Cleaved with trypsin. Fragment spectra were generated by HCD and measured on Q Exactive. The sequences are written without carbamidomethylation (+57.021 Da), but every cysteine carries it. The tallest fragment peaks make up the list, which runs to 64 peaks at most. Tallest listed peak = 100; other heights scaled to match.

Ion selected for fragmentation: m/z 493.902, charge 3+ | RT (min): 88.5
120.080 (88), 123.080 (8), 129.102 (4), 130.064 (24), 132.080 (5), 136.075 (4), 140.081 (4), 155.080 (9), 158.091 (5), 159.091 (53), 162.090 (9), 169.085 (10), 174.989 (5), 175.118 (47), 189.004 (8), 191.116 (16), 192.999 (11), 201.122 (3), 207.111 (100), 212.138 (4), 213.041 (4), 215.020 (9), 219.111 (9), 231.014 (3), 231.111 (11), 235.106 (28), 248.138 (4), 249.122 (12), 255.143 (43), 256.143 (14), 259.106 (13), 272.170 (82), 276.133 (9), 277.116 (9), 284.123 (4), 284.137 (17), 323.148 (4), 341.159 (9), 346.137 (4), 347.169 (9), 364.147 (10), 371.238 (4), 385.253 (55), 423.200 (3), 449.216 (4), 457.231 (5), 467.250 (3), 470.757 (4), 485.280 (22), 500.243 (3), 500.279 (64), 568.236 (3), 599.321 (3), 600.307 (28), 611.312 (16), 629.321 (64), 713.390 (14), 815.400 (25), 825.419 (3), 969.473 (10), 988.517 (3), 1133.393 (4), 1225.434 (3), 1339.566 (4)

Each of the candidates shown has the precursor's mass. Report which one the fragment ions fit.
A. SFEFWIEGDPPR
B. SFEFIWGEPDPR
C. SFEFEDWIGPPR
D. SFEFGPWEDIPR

Answer: D

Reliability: 0.99
Peak annotations: 120.080 [imm(F)]; 155.080 [internal-GP]; 158.091 [y1-NH3]; 159.091 [imm(W)]; 175.118 [y1]; 207.111 [a2]; 235.106 [b2]; 249.122 [internal-FE-CO]; 255.143 [y2-NH3]; 256.143 [internal-PW-CO]; 259.106 [internal-FE-H2O]; 272.170 [y2]; 277.116 [internal-FE]; 284.137 [internal-PW]; 341.159 [internal-GPW]; 346.137 [b3-H2O]; 364.147 [b3]; 385.253 [y3]; 500.279 [y4]; 568.236 [b5]; 611.312 [y5-H2O]; 629.321 [y5]; 815.400 [y6]; 969.473 [y8]